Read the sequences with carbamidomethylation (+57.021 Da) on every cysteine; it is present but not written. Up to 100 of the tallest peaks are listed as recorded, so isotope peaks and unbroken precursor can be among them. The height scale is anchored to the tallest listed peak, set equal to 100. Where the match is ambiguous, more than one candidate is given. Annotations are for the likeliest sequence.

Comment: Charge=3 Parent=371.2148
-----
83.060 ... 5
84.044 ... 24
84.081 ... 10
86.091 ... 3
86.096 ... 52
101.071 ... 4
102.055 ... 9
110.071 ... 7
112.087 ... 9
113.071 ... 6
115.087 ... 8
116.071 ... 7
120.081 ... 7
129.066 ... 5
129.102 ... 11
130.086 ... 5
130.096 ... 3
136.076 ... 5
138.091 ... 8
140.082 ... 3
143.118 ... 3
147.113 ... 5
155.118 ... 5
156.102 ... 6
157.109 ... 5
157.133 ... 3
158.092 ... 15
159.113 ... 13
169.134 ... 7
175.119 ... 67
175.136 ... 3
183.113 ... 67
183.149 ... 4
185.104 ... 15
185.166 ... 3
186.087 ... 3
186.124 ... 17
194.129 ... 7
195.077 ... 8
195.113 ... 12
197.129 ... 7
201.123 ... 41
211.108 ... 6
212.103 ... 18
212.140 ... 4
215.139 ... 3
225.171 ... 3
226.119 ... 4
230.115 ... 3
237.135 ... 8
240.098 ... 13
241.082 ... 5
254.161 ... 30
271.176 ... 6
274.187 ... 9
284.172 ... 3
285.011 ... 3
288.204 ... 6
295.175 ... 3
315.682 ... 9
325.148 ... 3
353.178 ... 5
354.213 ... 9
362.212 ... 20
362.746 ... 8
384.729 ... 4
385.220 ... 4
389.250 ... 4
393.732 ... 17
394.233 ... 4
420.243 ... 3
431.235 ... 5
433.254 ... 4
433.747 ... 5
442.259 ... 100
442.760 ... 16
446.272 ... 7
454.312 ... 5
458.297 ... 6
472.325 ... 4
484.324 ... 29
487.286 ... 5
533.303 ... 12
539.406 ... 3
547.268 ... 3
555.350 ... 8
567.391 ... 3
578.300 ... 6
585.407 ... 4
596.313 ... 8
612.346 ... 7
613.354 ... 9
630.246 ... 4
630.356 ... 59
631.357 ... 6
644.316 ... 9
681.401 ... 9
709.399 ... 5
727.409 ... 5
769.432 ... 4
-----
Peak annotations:
y1 +R	175.119
y2 +L	288.204
y3 +T	389.250
y4 +G	446.272
y5 +S	533.303
y6 +P	630.356
y6^2	315.682
y7^2 +R	393.732
y8^2 +P	442.259
y8^3	295.175
y1-18	157.109
y1-17	158.092
y2-17	271.176
y3-18^2	186.124
y6-18	612.346
y7-17	769.432
y7-18^2	384.729
y7-17^2	385.220
y8-18^2	433.254
y8-17^2	433.747
b2-18	211.108
a1	102.055
a2	201.123
int(VP-28)	169.134
int(VP)	197.129
int(TL)	215.139
int(PR)	254.161
int(PRPSGT)	596.313
immonium E-18	84.044
immonium L/I	86.096
immonium R-17	112.087
y7^2 iso1	394.233
y8^2 iso1	442.760
y6 iso1	631.357
Candidate: EVPRPSGTLR
ID confidence: strong
Next best: nothing close
Modifications: none
Theoretical neutral mass: 1110.6146 Da
Precursor mass error: +7.2 ppm
Bonds covered: 8 of 9
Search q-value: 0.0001
From protein: Uncharacterized protein (TGME49_312420, S8EY22)
Protein positions: 721-730
Protein's organism: Toxoplasma gondii
Order not shown by the fragments: E1-V2

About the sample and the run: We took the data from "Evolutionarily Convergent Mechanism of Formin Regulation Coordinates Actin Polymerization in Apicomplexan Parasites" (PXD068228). Sample source (organism): Toxoplasma gondii ME49. The proteins were cleaved with trypsin. Instrument of acquisition: Orbitrap Eclipse.